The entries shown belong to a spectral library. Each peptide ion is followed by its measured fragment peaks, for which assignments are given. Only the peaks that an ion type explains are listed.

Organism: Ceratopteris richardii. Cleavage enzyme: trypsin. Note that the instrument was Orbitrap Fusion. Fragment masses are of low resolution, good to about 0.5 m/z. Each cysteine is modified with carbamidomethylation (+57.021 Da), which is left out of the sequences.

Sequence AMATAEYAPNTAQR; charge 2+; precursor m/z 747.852
575.26,21 = b6+;
686.31,100 = y6+;
687.27,49 = y6+ isotope;
720.32,21 = b7-H2O+;
721.44,11 = b7-H2O+ isotope;
739.00,80 = prec-H2O++;
757.43,63 = y7+;
758.48,19 = y7+ isotope;
791.41,14 = b8-H2O+;
809.43,47 = b8+;
810.38,20 = b8+ isotope;
920.52,48 = y8+;
1049.65,24 = y9+;
1050.65,11 = y9+ isotope;
1120.62,12 = y10+;
1192.72,16 = b12+;
1221.64,18 = y11+;
1292.54,12 = y12+ or a13+
Reliability: confident, 99%

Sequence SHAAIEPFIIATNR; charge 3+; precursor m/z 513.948
287.84,8 = y5++;
344.29,9 = y6++;
390.21,20 = y3+;
427.32,9 = b8++;
461.26,26 = y4+;
466.53,10 = y8++;
480.24,10 = b5+;
483.97,100 = b9++;
540.34,40 = b10++;
556.25,7 = y5-H2O+;
574.35,23 = y5+;
575.90,47 = b11++;
626.43,13 = b12++;
687.44,6 = y6+;
853.40,17 = b8+;
966.52,13 = b9+;
967.48,8 = b9+ isotope
Reliability: confident, 99%

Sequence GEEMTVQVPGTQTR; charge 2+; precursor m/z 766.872
404.19,6 = y3+;
505.27,6 = y4+;
629.15,9 = b6-H2O+;
659.30,100 = y6+;
660.30,20 = y6+ isotope;
747.35,9 = a7+;
758.11,62 = prec-H2O++;
856.35,15 = b8-H2O+;
874.44,59 = b8+;
886.52,20 = y8+;
887.42,8 = y8+ isotope;
968.47,6 = y9-NH3+;
985.59,6 = y9+
Reliability: confident, 99%

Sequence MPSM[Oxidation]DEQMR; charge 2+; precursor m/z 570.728
316.19,3 = b3+;
496.41,10 = y8-H2O++;
505.24,51 = y8++;
561.40,100 = prec-H2O++;
678.44,12 = y5+;
825.32,4 = y6+;
894.38,4 = y7-H2O+;
895.22,2 = y7-H2O+ isotope;
912.28,6 = y7+;
1009.37,9 = y8+;
1010.55,3 = y8+ isotope
Reliability: confident, 98%